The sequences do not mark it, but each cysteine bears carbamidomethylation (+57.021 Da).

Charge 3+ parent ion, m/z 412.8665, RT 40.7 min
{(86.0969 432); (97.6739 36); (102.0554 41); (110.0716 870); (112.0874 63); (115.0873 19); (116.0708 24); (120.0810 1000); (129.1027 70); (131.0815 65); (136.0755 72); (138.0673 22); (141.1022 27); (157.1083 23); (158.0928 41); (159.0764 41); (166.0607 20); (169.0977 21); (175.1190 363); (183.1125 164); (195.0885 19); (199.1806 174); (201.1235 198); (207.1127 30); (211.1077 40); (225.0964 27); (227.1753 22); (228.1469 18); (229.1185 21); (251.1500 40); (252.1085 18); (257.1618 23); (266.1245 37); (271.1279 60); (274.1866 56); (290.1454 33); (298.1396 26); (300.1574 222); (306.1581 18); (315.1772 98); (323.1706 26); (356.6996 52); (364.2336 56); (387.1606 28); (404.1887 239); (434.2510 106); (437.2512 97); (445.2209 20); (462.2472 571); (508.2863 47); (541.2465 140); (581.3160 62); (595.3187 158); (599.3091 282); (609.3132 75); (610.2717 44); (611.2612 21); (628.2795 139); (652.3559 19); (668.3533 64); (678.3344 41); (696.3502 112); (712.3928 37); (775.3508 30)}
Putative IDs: {"RASFFSHNDR": "confident, 99%"}
Mods: none; Formula: C53H77N19O16; Mass error: -1.5 ppm; Explained intensity: 62%; Backbone bonds with an ion: 8 of 9; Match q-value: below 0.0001; Protein: [acyl-carrier-protein] S-malonyltransferase (LtaPh_3535100, A0A640KTC9); Location: 505-514; Order taken from the database: R1-A2
Assigned peaks: 175.1190 [y1], 290.1454 [y2], 404.1887 [y3], 541.2465 [y4], 271.1279 [y4^2], 628.2795 [y5], 775.3508 [y6], 228.1469 [b2], 315.1772 [b3], 158.0928 [b3^2], 462.2472 [b4], 609.3132 [b5], 696.3502 [b6], 157.1083 [y1-H2O], 387.1606 [y3-NH3], 610.2717 [y5-H2O], 611.2612 [y5-NH3], 445.2209 [b4-NH3], 678.3344 [b6-H2O], 434.2510 [a4], 581.3160 [a5], 668.3533 [a6], 131.0815 [internal AS-CO], 159.0764 [internal AS], 225.0964 [internal SH], 252.1085 [internal HN], 110.0716 [imm. H], 112.0874 [imm. R-NH3], 120.0810 [imm. F]

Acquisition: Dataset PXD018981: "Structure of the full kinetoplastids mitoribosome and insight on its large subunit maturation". Species in the dataset: Leishmania tarentolae and Trypanosoma cruzi cruzi. The digestion used trypsin. Peptides were fragmented with HCD and the spectra were recorded on Q Exactive.